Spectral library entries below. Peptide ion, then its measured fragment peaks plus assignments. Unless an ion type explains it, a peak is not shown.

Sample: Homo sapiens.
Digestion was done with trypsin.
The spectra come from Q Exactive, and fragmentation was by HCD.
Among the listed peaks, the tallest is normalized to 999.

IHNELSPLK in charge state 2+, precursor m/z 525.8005
800.448: 999 [y7], 694.350: 167 [b6], 676.339: 191 [b6-H2O], 469.257: 990 [y8^2+], 444.280: 187 [y4], 426.270: 629 [y4-H2O], 357.249: 493 [y3], 270.181: 205 [y5-H2O^2+],
251.150: 690 [b2], 223.155: 194 [a2], 147.112: 800 [y1], 130.086: 508 [y1-NH3], 129.102: 919 [y1-H2O], 110.071: 488 [imm. H]
Estimated confidence: confident, 99%

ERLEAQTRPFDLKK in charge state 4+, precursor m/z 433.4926
672.336: 320 [b11^2+], 663.830: 131 [b11-H2O^2+ isotope], 663.332: 127 [b11-H2O^2+], 599.312: 150 [b5], 581.302: 84 [b5-H2O], 566.824: 116 [y9^2+], 558.313: 192 [y9-NH3^2+], 528.276: 518 [b4],
510.265: 217 [b4-H2O], 502.795: 185 [y8^2+], 500.280: 110 [a4], 399.233: 145 [b3], 388.290: 163 [y3], 381.223: 423 [b3-H2O], 371.239: 93 [a3], 360.154: 82 [int PFD],
286.150: 305 [b2], 275.207: 248 [y2], 269.124: 262 [b2-NH3], 268.139: 279 [b2-H2O], 242.185: 87 [int LK], 194.649: 308 [y3^2+], 147.112: 387 [y1], 130.086: 283 [y1-NH3],
129.102: 999 [y1-H2O], 102.055: 265 [a1], 101.071: 87 [imm. Q]
Estimated confidence: confident, 99%

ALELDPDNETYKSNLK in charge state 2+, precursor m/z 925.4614
1536.752: 72 [y13], 1423.666: 261 [y12], 1308.640: 999 [y11], 1291.619: 108 [y11-NH3], 1096.560: 130 [y9], 853.475: 114 [y7], 712.336: 89 [y12^2+], 654.823: 563 [y11^2+],
589.365: 105 [y5], 542.281: 98 [b5], 461.271: 102 [y4], 358.160: 101 [int ELD], 340.150: 168 [int ELD-H2O], 326.171: 98 [int LDP], 314.170: 441 [b3], 260.196: 270 [y2],
243.133: 81 [int LE], 225.123: 69 [int LE-H2O], 213.087: 72 [int DP], 185.128: 525 [b2], 157.133: 332 [a2], 147.112: 82 [y1], 129.102: 75 [y1-H2O]
Estimated confidence: confident, 99%

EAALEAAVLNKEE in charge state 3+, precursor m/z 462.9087
731.391: 304 [y6], 632.323: 962 [y5], 585.287: 385 [b6], 567.276: 431 [b6-H2O], 519.240: 999 [y4], 496.239: 464 [b5-H2O], 485.271: 378 [int LNKE], 405.197: 585 [y3],
385.206: 322 [b4], 372.187: 294 [int NKE], 367.197: 410 [b4-H2O], 314.170: 436 [int ALE], 272.123: 406 [b3], 201.087: 288 [b2], 102.055: 358 [a1]
Estimated confidence: confident, 99%

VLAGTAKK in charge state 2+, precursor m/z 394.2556
688.434: 310 [y7], 575.350: 999 [y6], 557.341: 77 [y6-H2O], 504.313: 180 [y5], 447.291: 32 [y4], 346.245: 39 [y3], 344.720: 71 [y7^2+], 301.151: 80 [int AGTA],
275.208: 118 [y2], 257.197: 44 [y2-H2O], 230.114: 51 [int AGT], 213.159: 278 [b2], 212.103: 53 [int AGT-H2O], 200.139: 89 [int AK], 185.165: 792 [a2], 185.128: 33 [int LA],
157.133: 37 [int LA-CO], 147.113: 266 [y1], 130.086: 206 [y1-NH3], 129.102: 764 [y1-H2O]
Estimated confidence: confident, 99%

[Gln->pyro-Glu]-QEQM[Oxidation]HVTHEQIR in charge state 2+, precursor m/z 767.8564
1019.537: 102 [y8], 882.476: 214 [y7], 783.409: 401 [y6], 758.853: 37 [parent-H2O^2+], 752.301: 53 [b6], 735.856: 999 [parent-CH4SO^2+], 724.308: 31 [a6], 688.302: 66 [b6-CH4SO],
682.363: 131 [y5], 653.235: 92 [b5], 625.240: 57 [a5], 589.234: 103 [b5-CH4SO], 545.303: 75 [y4], 510.273: 73 [y8^2+], 416.261: 48 [y3], 369.140: 71 [b3],
175.119: 85 [y1], 110.071: 60 [imm. H]
Estimated confidence: confident, 99%